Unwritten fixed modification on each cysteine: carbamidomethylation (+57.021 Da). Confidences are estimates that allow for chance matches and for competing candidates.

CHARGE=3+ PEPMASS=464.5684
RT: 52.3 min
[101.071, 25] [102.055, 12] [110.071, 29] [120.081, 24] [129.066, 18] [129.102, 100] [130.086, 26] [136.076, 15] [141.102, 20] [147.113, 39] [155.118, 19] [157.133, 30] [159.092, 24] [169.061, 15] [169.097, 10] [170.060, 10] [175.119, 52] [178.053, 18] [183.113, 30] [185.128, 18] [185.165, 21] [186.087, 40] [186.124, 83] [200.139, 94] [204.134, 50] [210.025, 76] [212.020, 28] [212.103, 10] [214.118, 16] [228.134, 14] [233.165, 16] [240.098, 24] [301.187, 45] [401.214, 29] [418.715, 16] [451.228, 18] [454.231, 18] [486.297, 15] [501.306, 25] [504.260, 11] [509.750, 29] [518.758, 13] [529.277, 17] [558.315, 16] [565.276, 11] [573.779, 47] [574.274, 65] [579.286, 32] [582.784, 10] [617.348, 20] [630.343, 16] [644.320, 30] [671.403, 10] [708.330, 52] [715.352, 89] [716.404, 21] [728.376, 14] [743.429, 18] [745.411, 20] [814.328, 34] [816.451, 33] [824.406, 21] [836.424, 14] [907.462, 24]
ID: NLQEAKEQFER
Probability: 99%
Could also be: none close
Mods: none
Monoisotopic mass: 1390.6841 Da
Error: -0.5 ppm
Protein: Keratin, type I cytoskeletal 20 (Krt20, Q9D312)
Location: 260-270
Order not shown by the fragments: N1-L2, F9-E10
Identified fragments: 200.139: a2; 574.274: y9-NH3 2+; 708.330: y5; 175.119: y1; 573.779: y9-H2O 2+; 579.286: y4; 509.750: y8-H2O 2+; 101.071: Q immonium; 907.462: y7; 120.081: F immonium; 451.228: y3; 454.231: y7 2+; 418.715: y6 2+; 228.134: b2; 836.424: y6; 518.758: y8 2+; 102.055: E immonium; 582.784: y9 2+

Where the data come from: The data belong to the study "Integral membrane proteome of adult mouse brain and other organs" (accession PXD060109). The sample derives from Mus musculus. Recorded for this sample: genotype: wild type; material: bladder; extract: integral membrane fraction (carbonate-extracted); time: adult. Digestion: trypsin.